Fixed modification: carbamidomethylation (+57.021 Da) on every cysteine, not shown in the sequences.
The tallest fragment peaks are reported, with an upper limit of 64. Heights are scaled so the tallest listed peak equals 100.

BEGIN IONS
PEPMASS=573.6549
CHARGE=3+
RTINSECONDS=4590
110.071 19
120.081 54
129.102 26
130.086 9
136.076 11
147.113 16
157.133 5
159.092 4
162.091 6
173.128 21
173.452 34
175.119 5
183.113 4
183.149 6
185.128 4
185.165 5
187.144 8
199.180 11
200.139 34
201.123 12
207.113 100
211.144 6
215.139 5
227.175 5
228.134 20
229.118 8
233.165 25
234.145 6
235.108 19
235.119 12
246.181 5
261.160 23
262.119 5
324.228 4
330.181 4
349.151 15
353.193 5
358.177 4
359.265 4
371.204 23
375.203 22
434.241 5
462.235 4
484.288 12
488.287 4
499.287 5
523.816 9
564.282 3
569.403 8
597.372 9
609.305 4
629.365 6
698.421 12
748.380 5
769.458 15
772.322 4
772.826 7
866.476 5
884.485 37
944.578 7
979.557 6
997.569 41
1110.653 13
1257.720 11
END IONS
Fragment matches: 147.11: y1 +K, 234.15: y2 +S, 371.20: y3 +H, 484.29: y4 +I, 597.37: y5 +L, 698.42: y6 +T, 769.46: y7 +A, 884.49: y8 +D, 997.57: y9 +I, 499.29: y9^2, 1110.65: y10 +I, 1257.72: y11 +F, 629.37: y11^2, 235.11: b2 +SF, 349.15: b3 +N, 462.24: b4 +I, 609.31: b5 +F, 129.10: y1-H2O, 130.09: y1-NH3, 353.19: y3-H2O, 866.48: y8-H2O, 979.56: y9-H2O, 207.11: a2, 434.24: a4, 187.14: int(TL-CO), 199.18: int(II-CO), 200.14: int(NI-CO), 201.12: int(ID-CO), 215.14: int(TL), 227.18: int(II), 228.13: int(NI), 229.12: int(ID), 233.17: int(IF-CO), 261.16: int(IF), 262.12: int(FN), 375.20: int(FNI), 488.29: int(NIFI), 110.07: H immonium, 120.08: F immonium
Top candidate: SFNIFIIDATLIHSK (confidence 99%)
Mods: none
Formula: C81H127N19O22
Mass error: +1.5 ppm
Intensity explained: 77%
Backbone bonds with an ion: 13 of 14
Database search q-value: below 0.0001
From protein: Uncharacterized protein (SMUL_1495, A0AA86AL15)
Observed mass: 1717.943 Da
Order not fixed by the main ion series: S1-F2

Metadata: The study covers Sulfurospirillum multivorans and Sulfurospirillum cavolei NBRC 109482. Conditions of this sample: material: cells; extract: crude extract, short SDS gel cleanup. Protease: trypsin. The instrument in this experiment was Orbitrap Fusion; ions were fragmented by HCD.